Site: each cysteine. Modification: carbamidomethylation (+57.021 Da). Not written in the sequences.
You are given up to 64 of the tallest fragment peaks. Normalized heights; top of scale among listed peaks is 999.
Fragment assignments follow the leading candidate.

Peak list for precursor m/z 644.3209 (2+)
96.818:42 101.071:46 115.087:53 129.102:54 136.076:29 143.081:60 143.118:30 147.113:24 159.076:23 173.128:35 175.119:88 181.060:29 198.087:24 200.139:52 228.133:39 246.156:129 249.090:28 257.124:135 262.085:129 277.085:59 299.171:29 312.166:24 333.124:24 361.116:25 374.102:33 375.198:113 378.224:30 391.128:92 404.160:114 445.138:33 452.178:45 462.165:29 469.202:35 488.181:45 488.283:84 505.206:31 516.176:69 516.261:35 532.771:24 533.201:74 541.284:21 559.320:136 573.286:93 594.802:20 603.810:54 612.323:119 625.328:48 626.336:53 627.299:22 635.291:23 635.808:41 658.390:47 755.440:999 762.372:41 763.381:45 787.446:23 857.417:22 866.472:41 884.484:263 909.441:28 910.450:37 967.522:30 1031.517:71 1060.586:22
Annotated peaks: 115.09 a2; 143.08 b2; 175.12 y1; 246.16 y2; 249.09 internal M(+15.99)E-CO; 257.12 b3; 262.09 internal NM(+15.99); 277.09 internal M(+15.99)E; 333.12 internal ANM(+15.99); 375.20 y3; 378.22 y7++; 391.13 internal NM(+15.99)E; 404.16 b4; 462.17 internal ANM(+15.99)E; 469.20 b5-CH4SO; 488.18 internal NM(+15.99)EP; 488.28 y4; 505.21 a5; 516.18 b5-NH3; 516.26 y9++; 533.20 b5; 541.28 y10-CH4SO++; 559.32 y5; 573.29 y10++; 612.32 prec-CH4SO++; 635.81 prec-NH3++; 658.39 y6; 755.44 y7; 866.47 y8-H2O; 884.48 y8; 967.52 y9-CH4SO; 1031.52 y9
Ranking:
#1 AANM(+15.99)EPVALEAR [very strong]
Modified residues: oxidation on M4; Molecular formula: C53H90N16O19S; Theoretical neutral mass: 1286.6289 Da; Error: -1.3 ppm; Share of listed intensity explained: 75%; Observed mass: 1286.627 Da

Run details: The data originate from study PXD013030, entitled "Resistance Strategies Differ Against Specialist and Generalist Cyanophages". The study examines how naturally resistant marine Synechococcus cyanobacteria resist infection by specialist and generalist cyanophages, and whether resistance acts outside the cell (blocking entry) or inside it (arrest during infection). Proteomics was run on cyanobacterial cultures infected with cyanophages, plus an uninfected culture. Recorded for this sample: organism: Synechococcus; treatment: uninfected. Proteins were cut into peptides with trypsin. The measurements used Q Exactive as the mass spectrometer and HCD for fragmentation.